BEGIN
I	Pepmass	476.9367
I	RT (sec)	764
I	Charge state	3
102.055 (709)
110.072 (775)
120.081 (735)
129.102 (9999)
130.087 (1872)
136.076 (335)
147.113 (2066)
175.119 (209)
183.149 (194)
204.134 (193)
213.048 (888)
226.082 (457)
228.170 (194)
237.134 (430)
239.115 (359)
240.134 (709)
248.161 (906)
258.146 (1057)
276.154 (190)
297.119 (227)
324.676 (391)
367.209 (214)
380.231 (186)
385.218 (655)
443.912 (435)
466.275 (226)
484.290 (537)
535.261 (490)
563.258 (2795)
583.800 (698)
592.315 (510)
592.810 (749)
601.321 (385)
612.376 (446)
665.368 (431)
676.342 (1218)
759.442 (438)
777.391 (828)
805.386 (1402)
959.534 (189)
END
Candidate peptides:
#1 VKQNAEFKVHTK (99%)
PTMs: none
Elemental formula: C64H105N19O18
Error: -0.2 ppm
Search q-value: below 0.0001
Protein: Uncharacterized protein (DPMN_118122, A0A9D4JN80)
Location: 271-282
Species: Dreissena polymorpha
Stretches of unproven order: Q3-N4, A5-E6
Annotated peaks: 102.055 -> E immonium; 110.072 -> H immonium; 120.081 -> F immonium; 129.102 -> y1-H2O; 130.087 -> y1-NH3; 147.113 -> y1; 228.170 -> b2; 248.161 -> y2; 367.209 -> y3-H2O; 380.231 -> y6(2+); 385.218 -> y3; 443.912 -> y11(3+); 466.275 -> y4-H2O; 484.290 -> y4; 592.315 -> y10-H2O(2+); 592.810 -> y10-NH3(2+); 601.321 -> y10(2+); 612.376 -> y5; 665.368 -> y11(2+); 759.442 -> y6; 959.534 -> y8

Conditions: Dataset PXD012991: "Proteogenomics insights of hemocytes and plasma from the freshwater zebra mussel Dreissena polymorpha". Derived from Dreissena polymorpha. The protease here was trypsin. Recorded on Q Exactive.